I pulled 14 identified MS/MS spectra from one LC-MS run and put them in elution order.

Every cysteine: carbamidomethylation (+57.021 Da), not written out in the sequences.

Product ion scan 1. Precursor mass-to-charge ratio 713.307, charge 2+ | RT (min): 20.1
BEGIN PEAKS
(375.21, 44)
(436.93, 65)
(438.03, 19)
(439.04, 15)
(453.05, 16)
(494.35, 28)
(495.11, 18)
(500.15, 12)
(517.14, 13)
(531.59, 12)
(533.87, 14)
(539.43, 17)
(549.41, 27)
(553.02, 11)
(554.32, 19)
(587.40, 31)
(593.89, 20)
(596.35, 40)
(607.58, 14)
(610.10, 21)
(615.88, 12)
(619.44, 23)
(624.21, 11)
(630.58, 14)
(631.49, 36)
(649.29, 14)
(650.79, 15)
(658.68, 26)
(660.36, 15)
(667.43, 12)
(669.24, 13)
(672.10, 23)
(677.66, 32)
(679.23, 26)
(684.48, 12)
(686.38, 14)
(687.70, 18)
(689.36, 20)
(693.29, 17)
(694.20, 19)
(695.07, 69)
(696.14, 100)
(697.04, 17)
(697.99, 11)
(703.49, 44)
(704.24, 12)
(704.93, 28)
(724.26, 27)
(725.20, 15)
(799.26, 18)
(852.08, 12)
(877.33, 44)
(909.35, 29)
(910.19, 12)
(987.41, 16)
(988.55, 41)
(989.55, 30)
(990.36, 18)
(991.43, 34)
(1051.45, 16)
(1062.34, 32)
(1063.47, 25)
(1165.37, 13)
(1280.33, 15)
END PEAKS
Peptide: AYEGQCDQVGGNK
Confidence in the match: 0.99
Mods: only the fixed ones
Chemical formula: C57H88N18O23S
Bonds covered: 6 of 12
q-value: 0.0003
Peak annotations: 877.33 y8; 375.21 y4; 596.35 y11²⁺; 1062.34 y10; 677.66 y12²⁺; 549.41 b5; 1063.47 y10 M+1; 1051.45 b9; 987.41 y9-H2O; 1165.37 b11; 704.24 precursor-H2O²⁺

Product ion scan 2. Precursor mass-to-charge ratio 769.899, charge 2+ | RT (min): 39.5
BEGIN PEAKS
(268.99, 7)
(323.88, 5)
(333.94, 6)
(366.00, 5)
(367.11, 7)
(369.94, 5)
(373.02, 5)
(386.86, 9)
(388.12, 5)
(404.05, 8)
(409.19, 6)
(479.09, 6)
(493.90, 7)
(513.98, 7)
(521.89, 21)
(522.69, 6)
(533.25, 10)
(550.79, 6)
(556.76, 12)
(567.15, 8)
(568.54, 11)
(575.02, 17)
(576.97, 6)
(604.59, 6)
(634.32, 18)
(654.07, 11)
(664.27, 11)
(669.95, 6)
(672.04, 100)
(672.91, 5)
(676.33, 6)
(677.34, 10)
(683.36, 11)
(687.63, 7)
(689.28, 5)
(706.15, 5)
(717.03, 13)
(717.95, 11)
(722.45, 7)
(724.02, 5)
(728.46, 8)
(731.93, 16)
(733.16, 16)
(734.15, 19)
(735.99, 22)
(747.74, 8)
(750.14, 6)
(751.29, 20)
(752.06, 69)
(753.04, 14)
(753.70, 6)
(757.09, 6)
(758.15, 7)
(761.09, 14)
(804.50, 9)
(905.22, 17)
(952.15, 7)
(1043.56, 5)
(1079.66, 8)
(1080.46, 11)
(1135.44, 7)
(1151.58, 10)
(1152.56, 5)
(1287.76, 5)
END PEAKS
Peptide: ATSSISSTAVTGEISK
Confidence in the match: 0.90
Mods: none
Chemical formula: C63H111N17O27
Bonds covered: 3 of 15
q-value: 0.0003
Peak annotations: 634.32 y6 or b7; 905.22 y9 or b10; 761.09 precursor-H2O²⁺; 533.25 y5; 804.50 y8; 1079.66 y11

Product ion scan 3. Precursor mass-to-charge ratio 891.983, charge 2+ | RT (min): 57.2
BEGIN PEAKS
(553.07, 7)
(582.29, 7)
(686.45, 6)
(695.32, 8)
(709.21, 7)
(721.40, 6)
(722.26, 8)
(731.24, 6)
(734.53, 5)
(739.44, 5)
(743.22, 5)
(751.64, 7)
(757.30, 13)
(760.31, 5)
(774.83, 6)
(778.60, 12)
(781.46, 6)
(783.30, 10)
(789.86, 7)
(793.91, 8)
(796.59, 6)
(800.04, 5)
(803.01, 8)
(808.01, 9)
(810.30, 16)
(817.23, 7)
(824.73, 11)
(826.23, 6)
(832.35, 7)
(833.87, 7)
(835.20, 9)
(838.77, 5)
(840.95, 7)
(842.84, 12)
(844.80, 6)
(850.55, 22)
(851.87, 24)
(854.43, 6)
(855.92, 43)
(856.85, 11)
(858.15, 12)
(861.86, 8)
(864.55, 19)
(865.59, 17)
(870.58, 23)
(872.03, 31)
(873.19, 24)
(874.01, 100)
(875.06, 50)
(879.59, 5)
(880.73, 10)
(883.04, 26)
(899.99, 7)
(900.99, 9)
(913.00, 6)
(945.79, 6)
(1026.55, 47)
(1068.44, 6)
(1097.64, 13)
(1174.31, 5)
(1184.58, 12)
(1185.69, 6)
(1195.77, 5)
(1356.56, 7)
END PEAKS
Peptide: AQVQTASAPLEIENLAK
Confidence in the match: 0.90
Mods: none
Chemical formula: C77H131N21O27
Bonds covered: 5 of 16
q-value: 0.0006
Peak annotations: 1026.55 y9; 883.04 precursor-H2O²⁺; 757.30 b8; 1097.64 y10; 1184.58 y11; 1356.56 y13; 582.29 b6-NH3; 686.45 b7; 1185.69 y11 M+1; 854.43 b9; 739.44 b8-H2O

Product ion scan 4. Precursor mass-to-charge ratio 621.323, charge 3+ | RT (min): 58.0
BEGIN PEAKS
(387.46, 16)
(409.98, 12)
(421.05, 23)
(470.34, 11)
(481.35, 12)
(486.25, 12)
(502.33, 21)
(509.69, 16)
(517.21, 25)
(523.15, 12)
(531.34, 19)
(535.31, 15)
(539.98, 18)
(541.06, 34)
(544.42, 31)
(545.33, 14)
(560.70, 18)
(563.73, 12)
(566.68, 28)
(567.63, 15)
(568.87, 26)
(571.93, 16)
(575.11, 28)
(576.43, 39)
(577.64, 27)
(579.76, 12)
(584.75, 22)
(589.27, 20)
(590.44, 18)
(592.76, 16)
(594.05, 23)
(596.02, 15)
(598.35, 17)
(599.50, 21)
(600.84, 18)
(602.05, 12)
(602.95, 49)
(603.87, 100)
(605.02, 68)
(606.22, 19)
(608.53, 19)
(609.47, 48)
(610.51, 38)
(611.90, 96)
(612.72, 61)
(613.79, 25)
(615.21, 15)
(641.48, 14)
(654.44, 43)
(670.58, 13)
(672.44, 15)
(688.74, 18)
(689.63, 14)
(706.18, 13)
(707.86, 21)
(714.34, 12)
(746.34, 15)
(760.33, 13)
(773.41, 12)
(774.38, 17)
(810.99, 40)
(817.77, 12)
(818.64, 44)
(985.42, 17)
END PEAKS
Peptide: IILSNLSDEYVENPQK
Confidence in the match: 0.90
Mods: none
Chemical formula: C82H132N20O29
Bonds covered: 6 of 15
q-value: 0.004
Peak annotations: 818.64 y14²⁺; 654.44 b6; 575.11 b10²⁺; 985.42 b9; 615.21 y5; 486.25 y4; 714.34 y6

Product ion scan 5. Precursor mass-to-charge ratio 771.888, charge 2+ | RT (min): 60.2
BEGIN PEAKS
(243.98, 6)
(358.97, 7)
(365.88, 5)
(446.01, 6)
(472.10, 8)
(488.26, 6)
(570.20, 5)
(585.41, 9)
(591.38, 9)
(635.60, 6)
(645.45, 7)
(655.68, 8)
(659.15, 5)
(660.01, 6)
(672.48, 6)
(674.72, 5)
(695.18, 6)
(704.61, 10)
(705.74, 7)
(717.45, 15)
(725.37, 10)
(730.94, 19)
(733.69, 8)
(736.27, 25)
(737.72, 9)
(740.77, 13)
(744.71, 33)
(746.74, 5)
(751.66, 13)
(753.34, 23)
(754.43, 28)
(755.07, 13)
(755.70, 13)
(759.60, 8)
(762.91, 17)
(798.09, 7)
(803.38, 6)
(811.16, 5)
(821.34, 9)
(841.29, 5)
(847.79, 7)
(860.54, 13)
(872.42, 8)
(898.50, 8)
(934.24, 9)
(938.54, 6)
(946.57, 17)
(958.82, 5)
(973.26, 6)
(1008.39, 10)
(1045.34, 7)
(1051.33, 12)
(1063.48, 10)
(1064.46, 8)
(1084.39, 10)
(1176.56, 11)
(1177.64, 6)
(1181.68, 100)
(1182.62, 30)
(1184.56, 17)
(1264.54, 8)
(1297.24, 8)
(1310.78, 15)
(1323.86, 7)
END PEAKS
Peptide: TMEPDADVVLLDPK
Confidence in the match: 0.99
Mods: none
Chemical formula: C67H111N15O24S
Bonds covered: 8 of 13
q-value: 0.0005
Peak annotations: 1181.68 y11; 1182.62 y11 M+1; 1184.56 b11; 762.91 precursor-H2O²⁺; 1310.78 y12; 1084.39 y10; 591.38 y11²⁺; 585.41 y5; 472.10 y4; 898.50 y8; 645.45 b6; 243.98 y2; 841.29 b8-H2O

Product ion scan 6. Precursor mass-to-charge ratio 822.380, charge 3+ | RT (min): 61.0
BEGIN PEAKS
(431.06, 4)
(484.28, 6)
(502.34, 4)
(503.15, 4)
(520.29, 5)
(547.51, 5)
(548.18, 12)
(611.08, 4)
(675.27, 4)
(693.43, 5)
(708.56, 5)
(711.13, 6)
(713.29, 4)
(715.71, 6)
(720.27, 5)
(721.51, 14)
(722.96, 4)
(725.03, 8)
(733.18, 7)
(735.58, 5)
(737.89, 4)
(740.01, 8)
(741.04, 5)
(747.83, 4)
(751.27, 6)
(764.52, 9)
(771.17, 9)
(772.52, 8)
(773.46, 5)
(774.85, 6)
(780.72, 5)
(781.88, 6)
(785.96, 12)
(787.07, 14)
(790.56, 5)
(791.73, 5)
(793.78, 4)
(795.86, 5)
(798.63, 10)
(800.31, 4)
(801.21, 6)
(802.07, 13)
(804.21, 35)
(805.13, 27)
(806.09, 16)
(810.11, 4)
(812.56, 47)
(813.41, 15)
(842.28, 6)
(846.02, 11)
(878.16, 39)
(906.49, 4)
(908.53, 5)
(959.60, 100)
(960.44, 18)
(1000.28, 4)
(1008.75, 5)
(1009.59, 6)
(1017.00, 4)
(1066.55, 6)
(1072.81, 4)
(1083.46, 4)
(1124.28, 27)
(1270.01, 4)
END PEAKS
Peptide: FADDVYMPTDEPHGTIEATLSR
Confidence in the match: 0.90
Mods: none
Chemical formula: C107H161N27O38S
Bonds covered: 4 of 21
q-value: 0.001
Peak annotations: 959.60 y17²⁺; 812.56 y15²⁺; 878.16 y16²⁺; 1124.28 y20²⁺; 548.18 b5; 842.28 b7

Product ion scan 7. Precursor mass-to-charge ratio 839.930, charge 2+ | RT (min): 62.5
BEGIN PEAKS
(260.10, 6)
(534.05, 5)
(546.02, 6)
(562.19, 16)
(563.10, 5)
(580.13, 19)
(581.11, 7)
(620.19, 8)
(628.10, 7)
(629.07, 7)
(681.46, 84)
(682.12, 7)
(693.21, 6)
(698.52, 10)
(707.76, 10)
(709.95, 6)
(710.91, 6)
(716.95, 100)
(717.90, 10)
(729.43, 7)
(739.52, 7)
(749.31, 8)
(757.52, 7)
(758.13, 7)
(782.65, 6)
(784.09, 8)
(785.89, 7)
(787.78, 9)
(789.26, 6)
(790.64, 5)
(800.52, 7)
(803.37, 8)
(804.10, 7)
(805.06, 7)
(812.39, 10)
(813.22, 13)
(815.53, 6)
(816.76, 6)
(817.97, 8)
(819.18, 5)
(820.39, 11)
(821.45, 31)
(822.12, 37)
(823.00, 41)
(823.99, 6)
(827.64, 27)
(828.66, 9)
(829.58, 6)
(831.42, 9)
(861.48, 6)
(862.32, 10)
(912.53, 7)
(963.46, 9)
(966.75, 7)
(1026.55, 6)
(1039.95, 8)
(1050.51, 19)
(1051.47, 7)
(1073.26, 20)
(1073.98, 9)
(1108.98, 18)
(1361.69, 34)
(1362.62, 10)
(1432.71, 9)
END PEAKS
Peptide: FVAPDVSTLESDSAIK
Confidence in the match: 0.99
Mods: none
Chemical formula: C74H119N17O27
Bonds covered: 8 of 15
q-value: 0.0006
Peak annotations: 716.95 y14²⁺; 681.46 y13²⁺; 1361.69 y13; 1050.51 y10; 1362.62 y13 M+1; 862.32 y8; 963.46 y9; 1432.71 y14; 620.19 y6; 749.31 y7; 1051.47 y10 M+1; 912.53 b9-H2O; 260.10 y2

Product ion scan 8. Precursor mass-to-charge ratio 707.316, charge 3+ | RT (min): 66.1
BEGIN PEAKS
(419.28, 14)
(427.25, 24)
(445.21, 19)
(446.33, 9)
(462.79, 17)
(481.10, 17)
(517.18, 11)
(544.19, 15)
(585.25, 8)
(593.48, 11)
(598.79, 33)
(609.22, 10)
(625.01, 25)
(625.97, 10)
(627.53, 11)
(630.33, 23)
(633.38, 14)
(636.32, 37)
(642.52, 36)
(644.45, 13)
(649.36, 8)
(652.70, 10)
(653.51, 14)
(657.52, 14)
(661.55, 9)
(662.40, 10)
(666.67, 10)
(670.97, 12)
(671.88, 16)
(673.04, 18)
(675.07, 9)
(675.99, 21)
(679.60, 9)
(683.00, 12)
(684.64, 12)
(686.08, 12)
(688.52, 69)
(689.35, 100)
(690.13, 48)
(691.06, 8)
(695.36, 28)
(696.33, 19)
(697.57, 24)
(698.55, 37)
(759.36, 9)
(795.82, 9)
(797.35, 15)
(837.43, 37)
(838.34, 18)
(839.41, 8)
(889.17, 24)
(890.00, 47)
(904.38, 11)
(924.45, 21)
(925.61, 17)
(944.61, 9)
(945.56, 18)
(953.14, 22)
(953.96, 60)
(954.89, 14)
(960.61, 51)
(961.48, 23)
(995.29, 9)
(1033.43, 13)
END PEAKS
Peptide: KDDDDSDIEYSPFFGIEK
Confidence in the match: 0.90
Mods: none
Chemical formula: C94H134N20O36
Bonds covered: 5 of 17
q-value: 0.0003
Peak annotations: 837.43 y7; 642.52 b11²⁺; 598.79 b10²⁺; 924.45 y8; 838.34 y7 M+1; 544.19 y9²⁺; 1033.43 b9; 904.38 b8; 517.18 b9²⁺; 593.48 y5

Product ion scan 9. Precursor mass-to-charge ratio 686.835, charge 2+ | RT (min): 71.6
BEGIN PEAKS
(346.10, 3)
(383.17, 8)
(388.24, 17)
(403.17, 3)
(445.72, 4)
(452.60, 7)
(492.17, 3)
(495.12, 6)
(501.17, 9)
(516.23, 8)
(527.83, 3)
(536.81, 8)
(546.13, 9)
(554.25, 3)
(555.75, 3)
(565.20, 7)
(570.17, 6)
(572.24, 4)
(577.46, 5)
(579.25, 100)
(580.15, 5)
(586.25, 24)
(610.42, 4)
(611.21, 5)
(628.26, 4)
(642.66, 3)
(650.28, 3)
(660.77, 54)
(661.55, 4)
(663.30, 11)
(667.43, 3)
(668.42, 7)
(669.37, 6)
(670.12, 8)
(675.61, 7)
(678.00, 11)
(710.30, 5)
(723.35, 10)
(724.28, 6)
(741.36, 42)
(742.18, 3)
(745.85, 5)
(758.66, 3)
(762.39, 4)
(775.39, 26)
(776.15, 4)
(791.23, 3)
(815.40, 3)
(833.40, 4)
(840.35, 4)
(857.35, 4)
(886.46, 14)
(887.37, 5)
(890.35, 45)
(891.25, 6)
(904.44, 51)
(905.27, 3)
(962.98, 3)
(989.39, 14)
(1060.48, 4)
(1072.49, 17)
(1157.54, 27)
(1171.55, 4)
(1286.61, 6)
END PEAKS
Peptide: DFNYAVFGLGNR
Confidence in the match: 0.90
Mods: none
Chemical formula: C63H89N17O18
Bonds covered: 5 of 11
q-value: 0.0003
Peak annotations: 886.46 a8; 678.00 precursor-H2O²⁺; 663.30 y6; 516.23 y5; 611.21 b5; 710.30 b6; 762.39 y7; 833.40 y8; 857.35 b7; 840.35 b7-NH3; 346.10 y3

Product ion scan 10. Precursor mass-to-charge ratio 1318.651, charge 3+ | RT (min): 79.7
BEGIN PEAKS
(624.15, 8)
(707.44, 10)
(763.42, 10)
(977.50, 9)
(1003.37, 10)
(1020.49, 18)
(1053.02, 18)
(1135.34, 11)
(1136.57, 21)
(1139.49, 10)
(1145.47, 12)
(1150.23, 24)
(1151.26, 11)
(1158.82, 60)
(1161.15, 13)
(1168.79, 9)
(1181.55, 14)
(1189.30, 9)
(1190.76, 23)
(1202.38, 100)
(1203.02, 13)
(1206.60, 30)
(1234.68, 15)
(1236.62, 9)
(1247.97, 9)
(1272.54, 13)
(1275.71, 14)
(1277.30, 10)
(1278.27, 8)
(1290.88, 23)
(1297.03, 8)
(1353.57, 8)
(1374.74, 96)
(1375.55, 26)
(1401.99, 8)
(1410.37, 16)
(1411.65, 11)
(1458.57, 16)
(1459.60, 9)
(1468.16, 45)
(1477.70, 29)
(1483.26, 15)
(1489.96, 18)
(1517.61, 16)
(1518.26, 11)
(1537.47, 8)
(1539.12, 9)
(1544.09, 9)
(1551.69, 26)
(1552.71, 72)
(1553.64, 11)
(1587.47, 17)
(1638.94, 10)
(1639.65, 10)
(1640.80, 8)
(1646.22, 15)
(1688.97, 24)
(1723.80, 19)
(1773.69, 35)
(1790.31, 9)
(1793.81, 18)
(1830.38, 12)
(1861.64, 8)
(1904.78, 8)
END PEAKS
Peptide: QAPAPAQSVAVDAPTFSPNPESSNIQDQEVDALAVYVK
Confidence in the match: 0.90
Mods: none
Chemical formula: C173H269N45O61
Bonds covered: 17 of 37
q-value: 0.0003
Peak annotations: 1202.38 y22²⁺; 1374.74 y25²⁺; 1552.71 y29²⁺; 1158.82 y21²⁺; 1468.16 y27²⁺; 1773.69 b35²⁺; 1206.60 b13; 1477.70 y13; 1551.69 b16; 1723.80 b34²⁺; 1053.02 y19²⁺; 1020.49 b11; 1793.81 y34²⁺; 1410.37 y26²⁺; 1517.61 y28²⁺; 1234.68 y11; 1646.22 y31²⁺; 1275.71 y23²⁺; 763.42 y7; 977.50 y9

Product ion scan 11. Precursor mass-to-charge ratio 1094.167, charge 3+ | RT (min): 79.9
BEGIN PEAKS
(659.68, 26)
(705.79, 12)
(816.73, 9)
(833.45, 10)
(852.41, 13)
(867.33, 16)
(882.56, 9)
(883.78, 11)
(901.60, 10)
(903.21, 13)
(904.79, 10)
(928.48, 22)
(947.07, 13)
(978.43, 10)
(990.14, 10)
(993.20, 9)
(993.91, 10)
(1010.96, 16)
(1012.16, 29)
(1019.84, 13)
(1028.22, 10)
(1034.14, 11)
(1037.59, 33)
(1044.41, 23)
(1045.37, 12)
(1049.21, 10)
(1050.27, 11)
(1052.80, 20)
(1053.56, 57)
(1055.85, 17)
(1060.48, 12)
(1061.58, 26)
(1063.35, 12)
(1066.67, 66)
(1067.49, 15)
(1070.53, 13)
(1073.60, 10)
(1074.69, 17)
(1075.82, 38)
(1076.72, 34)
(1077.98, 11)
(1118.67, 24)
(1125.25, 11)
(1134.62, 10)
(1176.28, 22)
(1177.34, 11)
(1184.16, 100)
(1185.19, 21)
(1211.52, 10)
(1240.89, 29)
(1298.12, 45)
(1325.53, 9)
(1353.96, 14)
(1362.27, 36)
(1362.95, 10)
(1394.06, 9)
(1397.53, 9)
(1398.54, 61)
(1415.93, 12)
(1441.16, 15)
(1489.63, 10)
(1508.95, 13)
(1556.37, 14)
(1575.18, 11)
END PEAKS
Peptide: VANDSAENIMMNVSDEELYNLPTAEFAHR
Confidence in the match: 0.90
Mods: none
Chemical formula: C139H214N38O50S2
Bonds covered: 8 of 28
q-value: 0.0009
Peak annotations: 1184.16 y20²⁺; 1362.27 y23²⁺; 1037.59 y27³⁺; 1240.89 y21²⁺; 1118.67 y19²⁺; 928.48 y8; 903.21 y15²⁺; 1397.53 y24²⁺

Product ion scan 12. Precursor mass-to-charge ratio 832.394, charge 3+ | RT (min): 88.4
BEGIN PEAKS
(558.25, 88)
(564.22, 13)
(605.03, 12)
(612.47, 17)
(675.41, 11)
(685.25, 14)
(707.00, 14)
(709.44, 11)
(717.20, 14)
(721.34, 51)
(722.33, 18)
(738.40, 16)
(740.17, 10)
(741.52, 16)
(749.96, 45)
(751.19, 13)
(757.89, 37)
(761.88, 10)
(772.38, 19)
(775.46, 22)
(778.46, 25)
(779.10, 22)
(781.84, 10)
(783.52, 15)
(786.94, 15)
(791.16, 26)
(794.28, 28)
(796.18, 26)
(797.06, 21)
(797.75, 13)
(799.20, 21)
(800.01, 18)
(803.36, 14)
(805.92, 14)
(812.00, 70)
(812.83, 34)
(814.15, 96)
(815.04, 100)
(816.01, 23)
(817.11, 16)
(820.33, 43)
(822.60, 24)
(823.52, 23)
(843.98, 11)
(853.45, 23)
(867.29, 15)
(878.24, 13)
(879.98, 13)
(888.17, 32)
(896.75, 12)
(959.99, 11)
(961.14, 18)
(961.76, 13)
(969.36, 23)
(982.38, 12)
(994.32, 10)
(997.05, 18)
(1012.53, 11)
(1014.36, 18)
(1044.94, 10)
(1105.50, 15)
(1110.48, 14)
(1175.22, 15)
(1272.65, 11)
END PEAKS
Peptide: ELLLLENDM[Oxidation]NALEEMYPQGEK
Confidence in the match: 0.85
Mods: oxidation on M9
Chemical formula: C107H171N25O39S2
Bonds covered: 7 of 20
Peak annotations: 558.25 y5; 721.34 y6; 757.89 b13²⁺; 888.17 b15²⁺; 778.46 y13²⁺; 822.60 b14²⁺; 969.36 b16²⁺; 722.33 y6 M+1; 612.47 y10²⁺; 1110.48 y9; 1272.65 b11

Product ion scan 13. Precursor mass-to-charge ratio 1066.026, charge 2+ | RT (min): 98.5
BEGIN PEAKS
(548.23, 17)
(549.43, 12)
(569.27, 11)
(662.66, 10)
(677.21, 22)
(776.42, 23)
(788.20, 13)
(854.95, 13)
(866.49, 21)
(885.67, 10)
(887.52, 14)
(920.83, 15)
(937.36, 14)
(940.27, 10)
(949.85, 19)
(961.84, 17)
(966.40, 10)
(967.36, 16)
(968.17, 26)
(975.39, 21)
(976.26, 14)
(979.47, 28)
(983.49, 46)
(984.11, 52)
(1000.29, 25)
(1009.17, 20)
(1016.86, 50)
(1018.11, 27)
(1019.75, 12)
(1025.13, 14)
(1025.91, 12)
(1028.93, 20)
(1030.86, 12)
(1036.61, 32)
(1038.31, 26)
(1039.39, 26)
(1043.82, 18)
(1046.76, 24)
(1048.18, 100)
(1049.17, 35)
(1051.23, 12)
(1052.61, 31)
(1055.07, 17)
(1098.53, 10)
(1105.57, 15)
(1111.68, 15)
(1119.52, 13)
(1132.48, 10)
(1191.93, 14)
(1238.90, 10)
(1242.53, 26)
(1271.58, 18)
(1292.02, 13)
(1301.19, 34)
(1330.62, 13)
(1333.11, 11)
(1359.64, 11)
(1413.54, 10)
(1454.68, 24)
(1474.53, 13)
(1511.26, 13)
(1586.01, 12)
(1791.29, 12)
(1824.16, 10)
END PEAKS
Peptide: VDAVEDEELLELVEMELR
Confidence in the match: 0.90
Mods: none
Chemical formula: C91H151N21O35S
Bonds covered: 7 of 17
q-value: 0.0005
Peak annotations: 1016.86 y17²⁺; 1242.53 b11; 1000.29 b9; 1454.68 b13; 776.42 y6; 677.21 y5; 548.23 y4; 887.52 b8

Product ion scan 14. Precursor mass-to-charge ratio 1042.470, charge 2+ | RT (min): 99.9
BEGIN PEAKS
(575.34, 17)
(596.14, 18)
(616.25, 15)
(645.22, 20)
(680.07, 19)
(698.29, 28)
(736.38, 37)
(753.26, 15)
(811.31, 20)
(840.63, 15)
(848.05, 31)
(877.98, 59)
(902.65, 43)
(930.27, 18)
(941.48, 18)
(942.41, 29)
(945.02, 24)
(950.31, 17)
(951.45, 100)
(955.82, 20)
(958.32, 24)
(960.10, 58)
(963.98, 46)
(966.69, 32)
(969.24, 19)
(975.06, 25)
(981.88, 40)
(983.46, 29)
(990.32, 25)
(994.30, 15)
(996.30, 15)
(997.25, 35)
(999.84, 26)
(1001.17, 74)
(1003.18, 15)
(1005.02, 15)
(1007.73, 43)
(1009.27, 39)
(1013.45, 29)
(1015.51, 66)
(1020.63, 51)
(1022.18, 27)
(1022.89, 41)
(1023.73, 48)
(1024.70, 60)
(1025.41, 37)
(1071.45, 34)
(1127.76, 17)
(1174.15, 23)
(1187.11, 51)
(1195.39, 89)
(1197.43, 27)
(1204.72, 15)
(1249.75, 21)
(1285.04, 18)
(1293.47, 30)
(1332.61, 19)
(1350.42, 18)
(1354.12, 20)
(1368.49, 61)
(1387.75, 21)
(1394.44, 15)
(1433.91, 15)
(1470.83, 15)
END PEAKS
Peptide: [Gln->pyro-Glu]-QAFDEAIAELDSLGEDSYK
Confidence in the match: 0.90
Mods: cyclisation to pyroglutamate on the N-terminus
Chemical formula: C91H134N20O36
Bonds covered: 6 of 18
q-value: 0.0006
Peak annotations: 951.45 y17²⁺; 877.98 y16²⁺; 1071.45 b10; 1013.45 y9; 698.29 y6; 958.32 b9; 645.22 b6; 811.31 y7 or b8-H2O; 941.48 b9-NH3

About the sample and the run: Digestion protease: trypsin. Fragmentation: CID. The fragment scans are low resolution (about ±0.5 m/z).